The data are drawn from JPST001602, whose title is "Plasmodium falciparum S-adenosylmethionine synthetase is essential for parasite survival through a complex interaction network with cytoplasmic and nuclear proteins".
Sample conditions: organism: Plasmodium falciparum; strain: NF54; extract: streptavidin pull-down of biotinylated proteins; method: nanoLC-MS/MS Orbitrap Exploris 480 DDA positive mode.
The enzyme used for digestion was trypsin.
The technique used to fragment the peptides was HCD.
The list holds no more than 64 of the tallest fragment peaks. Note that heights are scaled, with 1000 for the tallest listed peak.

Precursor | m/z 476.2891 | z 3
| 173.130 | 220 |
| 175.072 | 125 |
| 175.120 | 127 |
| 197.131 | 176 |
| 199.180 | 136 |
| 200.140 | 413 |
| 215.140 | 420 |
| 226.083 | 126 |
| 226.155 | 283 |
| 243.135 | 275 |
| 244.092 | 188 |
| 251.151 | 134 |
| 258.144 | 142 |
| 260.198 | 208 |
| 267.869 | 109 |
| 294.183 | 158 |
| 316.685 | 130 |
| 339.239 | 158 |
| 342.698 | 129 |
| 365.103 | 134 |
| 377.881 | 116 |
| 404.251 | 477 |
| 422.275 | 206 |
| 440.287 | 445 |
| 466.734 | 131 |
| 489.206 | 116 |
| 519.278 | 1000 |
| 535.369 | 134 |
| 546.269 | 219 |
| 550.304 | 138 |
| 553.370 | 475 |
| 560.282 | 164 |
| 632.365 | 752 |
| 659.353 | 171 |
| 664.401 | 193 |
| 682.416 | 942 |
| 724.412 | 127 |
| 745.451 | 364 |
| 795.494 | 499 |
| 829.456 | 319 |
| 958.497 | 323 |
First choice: KPITIELLDGSIK
Match confidence: 0.99
Formula: C65H115N15O20; Mass error: +0.8 ppm; Bond coverage: 9 of 12; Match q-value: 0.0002; Neutral mass: 1425.845 Da
Assignments: y5 519.278 | b6 682.416 | y6 632.365 | b7 795.494 | y4 404.251 | b5 553.370 | b4 440.287 | internal IT 215.140 | y7 745.451 | b2 226.155 | internal IE 243.135 | y2 260.198 | b4-H2O 422.275 | b6-H2O 664.401 | internal IT-H2O 197.131 | b3 339.239 | internal GSI 258.144 | b5-H2O 535.369 | y6 2+ 316.685